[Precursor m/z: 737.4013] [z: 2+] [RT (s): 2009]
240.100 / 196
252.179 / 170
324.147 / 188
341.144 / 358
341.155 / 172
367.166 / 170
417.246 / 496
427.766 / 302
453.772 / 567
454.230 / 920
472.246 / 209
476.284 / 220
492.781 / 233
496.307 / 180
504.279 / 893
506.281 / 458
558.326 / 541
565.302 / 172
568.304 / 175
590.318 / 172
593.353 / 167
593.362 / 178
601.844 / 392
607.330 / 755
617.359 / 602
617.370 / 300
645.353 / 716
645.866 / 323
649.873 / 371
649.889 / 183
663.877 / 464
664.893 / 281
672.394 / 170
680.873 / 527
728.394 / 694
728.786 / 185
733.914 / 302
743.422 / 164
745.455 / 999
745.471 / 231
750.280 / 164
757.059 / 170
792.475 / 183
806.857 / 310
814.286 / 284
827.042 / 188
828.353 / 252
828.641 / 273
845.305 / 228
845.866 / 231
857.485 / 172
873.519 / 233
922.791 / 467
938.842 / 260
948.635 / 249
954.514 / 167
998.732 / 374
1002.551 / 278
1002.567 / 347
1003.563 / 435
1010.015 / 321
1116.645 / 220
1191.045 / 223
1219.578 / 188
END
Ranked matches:
1) (ac)-AASSLEQKLSRLE: 99%
Modified residues: acetylation on the N-terminus | Elemental formula: C62H108N18O23 | Calculated monoisotopic mass: 1472.7835 Da | Error: +3.1 ppm | Matched intensity: 44% | Protein: Dual specificity mitogen-activated protein kinase kinase 7 (Map2k7, Q8CE90) | Residues: 2-14
Marked peaks: 341.144 -> b4-H2O, 417.246 -> y3, 454.230 -> b5-H2O, 472.246 -> b5, 492.781 -> y8-H2O^2, 504.279 -> y4, 558.326 -> y9^2, 601.844 -> y10^2, 607.330 -> b11^2, 617.359 -> y5, 645.353 -> y11^2, 663.877 -> b12^2, 680.873 -> y12^2, 728.394 -> precursor-H2O^2, 745.455 -> y6, 873.519 -> y7, 1002.551 -> y8

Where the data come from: This sample is of Mus musculus origin. The peptides were measured without protease digestion. The spectra were recorded on timsTOF HT.